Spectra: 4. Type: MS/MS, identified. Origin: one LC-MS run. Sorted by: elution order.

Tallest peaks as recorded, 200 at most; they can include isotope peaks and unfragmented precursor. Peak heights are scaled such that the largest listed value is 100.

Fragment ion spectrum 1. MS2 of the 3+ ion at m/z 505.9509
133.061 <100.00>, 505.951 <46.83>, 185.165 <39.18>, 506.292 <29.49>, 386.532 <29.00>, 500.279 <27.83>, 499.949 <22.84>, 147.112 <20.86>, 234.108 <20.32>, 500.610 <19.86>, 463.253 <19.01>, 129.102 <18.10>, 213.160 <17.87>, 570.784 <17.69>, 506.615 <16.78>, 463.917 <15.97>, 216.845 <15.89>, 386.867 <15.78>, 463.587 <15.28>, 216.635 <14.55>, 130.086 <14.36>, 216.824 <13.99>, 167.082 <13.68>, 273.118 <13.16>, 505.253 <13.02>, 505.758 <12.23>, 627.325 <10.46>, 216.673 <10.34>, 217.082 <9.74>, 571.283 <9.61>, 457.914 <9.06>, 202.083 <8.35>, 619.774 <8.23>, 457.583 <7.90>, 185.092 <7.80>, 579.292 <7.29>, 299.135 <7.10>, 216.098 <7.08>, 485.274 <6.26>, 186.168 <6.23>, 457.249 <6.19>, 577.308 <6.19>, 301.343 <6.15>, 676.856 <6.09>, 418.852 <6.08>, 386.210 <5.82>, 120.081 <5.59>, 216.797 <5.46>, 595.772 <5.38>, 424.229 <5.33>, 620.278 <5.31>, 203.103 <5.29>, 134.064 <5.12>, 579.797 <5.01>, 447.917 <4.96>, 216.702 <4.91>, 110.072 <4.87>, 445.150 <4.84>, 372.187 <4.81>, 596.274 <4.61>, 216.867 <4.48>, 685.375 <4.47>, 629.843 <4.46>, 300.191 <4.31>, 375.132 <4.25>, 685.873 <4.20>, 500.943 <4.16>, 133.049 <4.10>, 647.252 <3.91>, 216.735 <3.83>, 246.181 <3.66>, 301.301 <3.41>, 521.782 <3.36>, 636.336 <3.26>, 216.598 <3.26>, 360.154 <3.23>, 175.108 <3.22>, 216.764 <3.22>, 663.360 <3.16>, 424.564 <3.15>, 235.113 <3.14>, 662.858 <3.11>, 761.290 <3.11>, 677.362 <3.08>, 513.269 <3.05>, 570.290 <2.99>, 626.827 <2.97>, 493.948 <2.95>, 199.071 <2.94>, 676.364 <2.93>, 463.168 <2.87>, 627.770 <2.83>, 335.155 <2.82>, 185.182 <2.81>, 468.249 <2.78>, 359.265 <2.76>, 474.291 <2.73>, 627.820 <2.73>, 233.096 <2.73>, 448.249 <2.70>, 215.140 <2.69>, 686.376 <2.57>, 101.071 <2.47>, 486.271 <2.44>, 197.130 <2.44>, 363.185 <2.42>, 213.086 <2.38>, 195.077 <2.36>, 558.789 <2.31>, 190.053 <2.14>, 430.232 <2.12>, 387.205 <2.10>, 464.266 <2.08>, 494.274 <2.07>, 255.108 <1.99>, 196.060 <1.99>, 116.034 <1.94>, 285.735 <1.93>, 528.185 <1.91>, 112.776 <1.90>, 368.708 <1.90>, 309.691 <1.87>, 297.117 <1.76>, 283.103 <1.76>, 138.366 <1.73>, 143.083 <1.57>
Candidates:
* VFRPRDRDDIVK 0.99
Matched peaks:
505.95,p(3+)
500.28,p-NH3(3+)
499.95,p-H2O(3+)
147.11,y1
500.61,p-NH3(3+) 13C
129.10,y1-H2O
570.78,b9-NH3(2+)
130.09,y1-NH3
627.33,b10-NH3(2+)
571.28,b9-NH3(2+) 13C
579.29,b9(2+)
676.86,b11-NH3(2+)
120.08,Imm-F
579.80,b9(2+) 13C
685.38,b11(2+)
685.87,b11(2+) 13C
500.94,p-NH3(3+) 13C2
246.18,y2
521.78,b8(2+)
677.36,b11-NH3(2+) 13C
513.27,b8-NH3(2+)
570.29,b9-H2O(2+)
626.83,b10-H2O(2+)
676.36,b11-H2O(2+)
359.27,y3
474.29,y4
686.38,b11(2+) 13C2
464.27,b7(2+)

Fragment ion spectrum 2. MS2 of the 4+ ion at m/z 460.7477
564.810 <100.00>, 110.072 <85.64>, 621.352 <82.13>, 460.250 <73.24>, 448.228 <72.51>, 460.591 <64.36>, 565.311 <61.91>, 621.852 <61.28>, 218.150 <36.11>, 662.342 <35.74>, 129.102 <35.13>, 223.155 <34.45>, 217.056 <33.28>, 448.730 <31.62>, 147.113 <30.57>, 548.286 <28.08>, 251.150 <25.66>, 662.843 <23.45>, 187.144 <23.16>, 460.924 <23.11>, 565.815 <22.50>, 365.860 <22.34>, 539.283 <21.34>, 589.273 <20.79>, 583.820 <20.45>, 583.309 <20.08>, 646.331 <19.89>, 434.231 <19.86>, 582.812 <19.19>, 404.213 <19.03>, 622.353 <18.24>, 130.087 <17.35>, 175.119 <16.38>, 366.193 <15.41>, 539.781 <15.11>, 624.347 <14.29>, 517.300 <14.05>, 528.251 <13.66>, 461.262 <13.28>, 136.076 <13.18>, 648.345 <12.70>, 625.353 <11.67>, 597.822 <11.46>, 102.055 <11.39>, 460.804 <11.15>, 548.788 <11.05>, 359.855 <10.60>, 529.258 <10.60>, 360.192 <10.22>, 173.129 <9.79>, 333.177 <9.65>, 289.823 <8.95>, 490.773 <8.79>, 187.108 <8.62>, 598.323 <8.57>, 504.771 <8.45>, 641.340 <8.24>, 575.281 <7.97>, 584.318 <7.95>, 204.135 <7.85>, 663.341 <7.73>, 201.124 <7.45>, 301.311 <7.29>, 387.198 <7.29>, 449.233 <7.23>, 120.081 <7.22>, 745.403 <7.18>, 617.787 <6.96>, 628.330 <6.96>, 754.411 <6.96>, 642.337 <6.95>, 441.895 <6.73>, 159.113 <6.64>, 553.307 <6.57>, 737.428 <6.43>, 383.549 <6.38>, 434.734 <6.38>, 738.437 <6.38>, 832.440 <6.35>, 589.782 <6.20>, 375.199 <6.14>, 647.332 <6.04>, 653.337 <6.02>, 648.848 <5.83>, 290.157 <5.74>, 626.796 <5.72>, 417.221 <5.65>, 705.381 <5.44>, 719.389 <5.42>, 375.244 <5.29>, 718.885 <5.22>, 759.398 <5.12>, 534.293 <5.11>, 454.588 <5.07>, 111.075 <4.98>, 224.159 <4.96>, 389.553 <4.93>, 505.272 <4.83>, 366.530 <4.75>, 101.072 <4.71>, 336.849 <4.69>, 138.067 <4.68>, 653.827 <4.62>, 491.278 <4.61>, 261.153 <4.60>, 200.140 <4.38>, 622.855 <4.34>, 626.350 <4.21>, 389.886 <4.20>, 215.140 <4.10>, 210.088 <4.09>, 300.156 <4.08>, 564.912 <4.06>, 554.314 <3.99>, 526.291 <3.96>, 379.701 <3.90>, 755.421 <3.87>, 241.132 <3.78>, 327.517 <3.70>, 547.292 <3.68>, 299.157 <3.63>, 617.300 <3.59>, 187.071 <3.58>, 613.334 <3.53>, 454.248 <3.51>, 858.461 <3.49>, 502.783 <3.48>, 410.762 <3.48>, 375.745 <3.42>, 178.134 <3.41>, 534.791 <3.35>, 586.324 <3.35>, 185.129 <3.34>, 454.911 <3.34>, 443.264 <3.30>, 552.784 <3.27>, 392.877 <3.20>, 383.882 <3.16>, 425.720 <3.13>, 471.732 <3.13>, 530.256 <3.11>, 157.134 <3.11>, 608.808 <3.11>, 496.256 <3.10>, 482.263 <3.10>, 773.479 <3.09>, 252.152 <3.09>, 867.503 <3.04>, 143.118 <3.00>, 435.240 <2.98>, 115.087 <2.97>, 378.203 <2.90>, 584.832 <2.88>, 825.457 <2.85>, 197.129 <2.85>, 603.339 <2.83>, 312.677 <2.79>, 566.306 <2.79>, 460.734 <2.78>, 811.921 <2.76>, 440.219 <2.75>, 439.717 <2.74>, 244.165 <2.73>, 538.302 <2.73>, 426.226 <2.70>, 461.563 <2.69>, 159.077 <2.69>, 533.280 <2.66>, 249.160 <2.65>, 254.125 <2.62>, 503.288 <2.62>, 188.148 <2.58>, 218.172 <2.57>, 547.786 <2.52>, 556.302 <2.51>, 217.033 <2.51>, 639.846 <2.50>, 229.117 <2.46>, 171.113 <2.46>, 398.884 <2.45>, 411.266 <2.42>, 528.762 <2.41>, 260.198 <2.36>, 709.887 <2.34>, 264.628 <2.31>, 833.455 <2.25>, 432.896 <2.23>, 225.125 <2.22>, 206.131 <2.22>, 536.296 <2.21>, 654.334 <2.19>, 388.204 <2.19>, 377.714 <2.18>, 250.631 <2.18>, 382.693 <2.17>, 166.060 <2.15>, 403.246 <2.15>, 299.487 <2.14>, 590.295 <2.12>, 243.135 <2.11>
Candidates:
* RTESRQHLSVELADAK 0.99
Matched peaks:
110.07,Imm-H
448.23,b7(2+)
218.15,y2
662.34,b11(2+)
129.10,y1-H2O
448.73,b7(2+) 13C
147.11,y1
548.29,b9(2+)
662.84,b11(2+) 13C
365.86,b9(3+)
539.28,b9-H2O(2+)
404.21,y4
130.09,y1-NH3
366.19,b9(3+) 13C
539.78,b9-H2O(2+) 13C
517.30,y5
597.82,b10(2+)
102.06,Imm-E
548.79,b9(2+) 13C
333.18,y3
598.32,b10(2+) 13C
504.77,b8(2+)
663.34,b11(2+) 13C2
201.12,y2-NH3
387.20,b3
449.23,b7(2+) 13C2
745.40,y7
628.33,y6-H2O
754.41,b13(2+)
441.90,b11(3+)
832.44,y8
653.34,b11-H2O(2+)
719.39,b12(2+) 13C
718.89,b12(2+)
111.08,Imm-H 13C
505.27,b8(2+) 13C
366.53,b9(3+) 13C2
101.07,Imm-Q
336.85,b8(3+)
653.83,b11-NH3(2+)
200.14,y2-H2O
300.16,int. LAD
379.70,b6(2+)
241.13,b2-NH3
299.16,b7(3+)
496.26,b8-NH3(2+)
811.92,b14(2+)
440.22,b7-NH3(2+) 13C
439.72,b7-NH3(2+)
533.28,y10-NH3(2+)
398.88,b10(3+)
709.89,b12-H2O(2+)
654.33,b11-NH3(2+) 13C
388.20,b3 13C

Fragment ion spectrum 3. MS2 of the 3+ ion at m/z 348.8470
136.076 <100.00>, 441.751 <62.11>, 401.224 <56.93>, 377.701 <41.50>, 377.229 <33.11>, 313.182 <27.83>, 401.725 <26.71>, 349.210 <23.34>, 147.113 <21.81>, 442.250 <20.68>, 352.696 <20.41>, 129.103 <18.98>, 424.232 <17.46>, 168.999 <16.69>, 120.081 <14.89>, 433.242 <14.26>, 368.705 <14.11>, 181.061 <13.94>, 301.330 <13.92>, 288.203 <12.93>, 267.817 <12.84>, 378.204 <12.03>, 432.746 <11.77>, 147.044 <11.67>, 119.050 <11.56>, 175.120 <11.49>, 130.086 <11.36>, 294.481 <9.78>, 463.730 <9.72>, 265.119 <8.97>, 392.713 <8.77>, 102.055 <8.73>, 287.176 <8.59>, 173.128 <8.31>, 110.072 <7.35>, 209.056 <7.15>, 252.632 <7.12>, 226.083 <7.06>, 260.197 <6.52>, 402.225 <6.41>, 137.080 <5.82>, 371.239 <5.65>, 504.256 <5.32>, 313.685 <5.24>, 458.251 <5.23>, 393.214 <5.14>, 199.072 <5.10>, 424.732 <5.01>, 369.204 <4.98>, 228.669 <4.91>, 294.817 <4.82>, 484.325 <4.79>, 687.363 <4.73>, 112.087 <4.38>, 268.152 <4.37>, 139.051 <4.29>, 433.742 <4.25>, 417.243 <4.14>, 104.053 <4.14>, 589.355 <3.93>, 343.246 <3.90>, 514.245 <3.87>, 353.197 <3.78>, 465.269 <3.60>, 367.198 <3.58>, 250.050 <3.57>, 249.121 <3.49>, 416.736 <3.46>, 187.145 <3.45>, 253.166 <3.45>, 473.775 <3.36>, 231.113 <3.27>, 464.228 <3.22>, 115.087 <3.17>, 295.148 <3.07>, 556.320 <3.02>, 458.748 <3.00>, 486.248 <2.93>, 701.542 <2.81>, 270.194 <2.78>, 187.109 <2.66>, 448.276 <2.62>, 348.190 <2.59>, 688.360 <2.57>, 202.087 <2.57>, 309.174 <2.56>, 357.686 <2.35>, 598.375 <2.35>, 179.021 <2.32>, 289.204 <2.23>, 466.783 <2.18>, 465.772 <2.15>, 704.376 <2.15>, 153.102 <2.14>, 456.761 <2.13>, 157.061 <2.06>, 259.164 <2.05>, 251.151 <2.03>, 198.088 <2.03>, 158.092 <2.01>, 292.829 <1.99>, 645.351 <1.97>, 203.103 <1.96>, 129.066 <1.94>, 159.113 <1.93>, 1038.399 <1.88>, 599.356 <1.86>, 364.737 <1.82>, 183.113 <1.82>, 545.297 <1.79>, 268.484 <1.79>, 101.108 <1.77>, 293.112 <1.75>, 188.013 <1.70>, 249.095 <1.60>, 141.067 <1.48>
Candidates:
* ENPMRELR 0.99
Matched peaks:
401.22,y6(2+)
401.73,y6(2+) 13C
352.70,y5(2+)
288.20,y2
267.82,y6(3+)
175.12,y1
392.71,y6-NH3(2+)
102.06,a1
287.18,y4(2+)
226.08,b2-H2O
402.23,y6(2+) 13C2
458.25,y7(2+)
393.21,y6-NH3(2+) 13C
687.36,y5-NH3
112.09,Imm-R-NH3
268.15,y6(3+) 13C
417.24,y3
104.05,Imm-M
353.20,y5(2+) 13C
556.32,y4-NH3
458.75,y7(2+) 13C
270.19,y2-H2O
688.36,y5-NH3 13C
289.20,y2 13C
704.38,y5
158.09,y1-NH3
268.48,y6(3+) 13C2

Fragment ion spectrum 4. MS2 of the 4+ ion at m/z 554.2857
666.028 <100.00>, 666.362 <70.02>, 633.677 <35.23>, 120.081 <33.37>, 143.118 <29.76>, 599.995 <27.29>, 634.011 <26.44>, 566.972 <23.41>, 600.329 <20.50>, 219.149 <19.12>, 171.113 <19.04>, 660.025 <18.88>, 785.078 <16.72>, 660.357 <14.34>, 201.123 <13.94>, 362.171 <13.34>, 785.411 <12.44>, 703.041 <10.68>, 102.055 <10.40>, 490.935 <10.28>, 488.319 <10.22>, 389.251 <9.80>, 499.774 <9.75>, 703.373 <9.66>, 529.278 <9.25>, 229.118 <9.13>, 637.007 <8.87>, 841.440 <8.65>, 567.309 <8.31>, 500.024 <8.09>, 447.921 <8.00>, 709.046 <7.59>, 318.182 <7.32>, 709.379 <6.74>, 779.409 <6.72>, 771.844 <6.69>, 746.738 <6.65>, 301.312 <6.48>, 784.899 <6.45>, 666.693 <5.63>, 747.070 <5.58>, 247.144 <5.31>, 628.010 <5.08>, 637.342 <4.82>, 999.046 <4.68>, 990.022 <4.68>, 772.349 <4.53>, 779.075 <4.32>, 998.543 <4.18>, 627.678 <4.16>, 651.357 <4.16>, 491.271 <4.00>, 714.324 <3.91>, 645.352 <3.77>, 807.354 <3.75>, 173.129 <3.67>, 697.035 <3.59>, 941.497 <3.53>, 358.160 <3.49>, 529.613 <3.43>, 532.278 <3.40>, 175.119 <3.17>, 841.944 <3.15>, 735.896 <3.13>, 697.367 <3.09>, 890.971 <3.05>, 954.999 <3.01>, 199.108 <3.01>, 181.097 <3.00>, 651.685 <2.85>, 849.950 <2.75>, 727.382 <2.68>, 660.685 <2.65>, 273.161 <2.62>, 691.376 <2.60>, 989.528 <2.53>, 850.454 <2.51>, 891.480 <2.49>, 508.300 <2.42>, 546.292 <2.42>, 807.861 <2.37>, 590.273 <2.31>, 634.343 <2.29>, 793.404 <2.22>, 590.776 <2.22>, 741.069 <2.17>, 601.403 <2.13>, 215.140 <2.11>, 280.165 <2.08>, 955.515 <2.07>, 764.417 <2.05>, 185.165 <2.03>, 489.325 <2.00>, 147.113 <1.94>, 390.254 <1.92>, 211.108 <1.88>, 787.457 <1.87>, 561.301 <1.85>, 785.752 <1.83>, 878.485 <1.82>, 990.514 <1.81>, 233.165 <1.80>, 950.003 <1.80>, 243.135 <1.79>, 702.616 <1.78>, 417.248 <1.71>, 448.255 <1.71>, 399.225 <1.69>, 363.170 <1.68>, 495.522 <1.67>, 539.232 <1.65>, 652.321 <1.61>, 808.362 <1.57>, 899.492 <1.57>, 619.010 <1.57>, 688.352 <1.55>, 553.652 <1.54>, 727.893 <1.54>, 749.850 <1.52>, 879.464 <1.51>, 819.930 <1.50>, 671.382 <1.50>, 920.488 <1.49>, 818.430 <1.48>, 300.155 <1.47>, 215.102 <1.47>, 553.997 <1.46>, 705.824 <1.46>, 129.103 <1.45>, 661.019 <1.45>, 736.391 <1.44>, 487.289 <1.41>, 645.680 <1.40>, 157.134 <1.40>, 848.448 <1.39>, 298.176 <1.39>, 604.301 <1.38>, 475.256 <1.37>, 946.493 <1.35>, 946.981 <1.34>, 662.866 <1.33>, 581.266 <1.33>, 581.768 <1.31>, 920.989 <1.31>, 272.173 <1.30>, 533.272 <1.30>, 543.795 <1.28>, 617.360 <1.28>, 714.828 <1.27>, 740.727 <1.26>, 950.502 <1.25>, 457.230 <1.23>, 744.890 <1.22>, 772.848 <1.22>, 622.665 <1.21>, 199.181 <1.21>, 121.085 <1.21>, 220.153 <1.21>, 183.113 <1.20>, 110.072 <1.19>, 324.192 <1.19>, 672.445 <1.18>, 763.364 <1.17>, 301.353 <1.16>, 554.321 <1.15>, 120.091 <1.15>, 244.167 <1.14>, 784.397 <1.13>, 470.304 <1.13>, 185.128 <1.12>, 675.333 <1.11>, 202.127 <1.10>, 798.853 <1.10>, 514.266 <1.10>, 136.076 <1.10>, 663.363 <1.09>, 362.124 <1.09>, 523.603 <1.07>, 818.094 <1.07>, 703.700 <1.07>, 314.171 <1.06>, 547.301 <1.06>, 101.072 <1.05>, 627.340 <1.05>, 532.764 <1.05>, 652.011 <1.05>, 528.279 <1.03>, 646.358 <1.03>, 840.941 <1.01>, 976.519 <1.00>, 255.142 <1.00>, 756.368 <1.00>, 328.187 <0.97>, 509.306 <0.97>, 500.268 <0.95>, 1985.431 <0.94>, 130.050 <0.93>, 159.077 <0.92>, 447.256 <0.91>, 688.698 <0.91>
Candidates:
* DPEDHRTLSQFTDALVTIR 0.90
Matched peaks:
120.08,Imm-F
102.06,Imm-E
488.32,y4
389.25,y3
771.84,b13(2+)
772.35,b13(2+) 13C
714.32,b12(2+)
175.12,y1
590.27,b10(2+)
590.78,b10(2+) 13C
601.40,y5
489.33,y4 13C
390.25,y3 13C
705.82,b12-NH3(2+)
581.27,b10-H2O(2+)
581.77,b10-H2O(2+) 13C
714.83,b12(2+) 13C
772.85,b13(2+) 13C2
121.09,Imm-F 13C
110.07,Imm-H
672.45,y6
470.30,y4-H2O
798.85,b14-NH3(2+)
101.07,Imm-Q

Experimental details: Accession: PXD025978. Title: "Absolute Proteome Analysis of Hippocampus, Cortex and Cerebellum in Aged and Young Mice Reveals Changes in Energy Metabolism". Source organism: Mus musculus. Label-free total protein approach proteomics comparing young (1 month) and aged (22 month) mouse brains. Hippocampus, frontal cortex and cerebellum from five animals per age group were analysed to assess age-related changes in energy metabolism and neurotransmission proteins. Protein cleavage by trypsin. Spectra were recorded on Q Exactive HF using HCD fragmentation.